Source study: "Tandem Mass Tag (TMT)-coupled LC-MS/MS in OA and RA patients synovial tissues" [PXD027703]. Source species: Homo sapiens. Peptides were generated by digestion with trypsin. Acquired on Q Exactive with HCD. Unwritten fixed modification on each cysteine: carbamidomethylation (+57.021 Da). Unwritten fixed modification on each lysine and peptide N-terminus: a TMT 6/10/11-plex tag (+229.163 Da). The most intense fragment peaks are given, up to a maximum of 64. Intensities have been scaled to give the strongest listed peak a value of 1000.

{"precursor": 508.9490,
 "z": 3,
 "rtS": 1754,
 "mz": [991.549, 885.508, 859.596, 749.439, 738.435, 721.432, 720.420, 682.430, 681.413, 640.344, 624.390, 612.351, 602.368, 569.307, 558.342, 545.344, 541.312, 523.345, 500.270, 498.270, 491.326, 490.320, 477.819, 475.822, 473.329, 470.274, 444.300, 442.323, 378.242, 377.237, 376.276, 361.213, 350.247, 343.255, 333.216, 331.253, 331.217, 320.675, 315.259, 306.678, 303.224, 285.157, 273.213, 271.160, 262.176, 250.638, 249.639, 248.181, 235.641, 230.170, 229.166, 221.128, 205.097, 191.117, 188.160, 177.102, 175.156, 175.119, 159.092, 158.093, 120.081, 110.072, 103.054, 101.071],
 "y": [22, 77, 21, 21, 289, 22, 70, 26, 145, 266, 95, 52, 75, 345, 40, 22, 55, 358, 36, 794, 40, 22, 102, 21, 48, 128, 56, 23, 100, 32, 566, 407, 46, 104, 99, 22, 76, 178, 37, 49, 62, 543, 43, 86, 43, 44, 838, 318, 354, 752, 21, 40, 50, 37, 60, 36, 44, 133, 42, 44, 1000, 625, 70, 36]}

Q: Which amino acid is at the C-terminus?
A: K, lysine.

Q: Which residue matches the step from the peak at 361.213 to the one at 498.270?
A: Taking the difference yields 137.057, in agreement with histidine (H), residue mass 137.059.

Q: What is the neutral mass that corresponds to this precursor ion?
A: Taking the proton mass 1.00728 off the m/z and then multiplying by 3 gives 1523.825 Da.

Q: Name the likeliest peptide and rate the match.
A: MHAAFGGTFK
Confidence: probable

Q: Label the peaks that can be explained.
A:
376.276  y1
523.345  y2
262.176  y2++
624.390  y3
681.413  y4
738.435  y5
885.508  y6
361.213  b1
498.270  b2
249.639  b2++
569.307  b3
285.157  b3++
640.344  b4
320.675  b4++
720.420  y5-H2O
333.216  a1
470.274  a2
541.312  a3
612.351  a4
177.102  internal FG-CO
205.097  internal FG
110.072  Imm-H
120.081  Imm-F
230.170  tag ion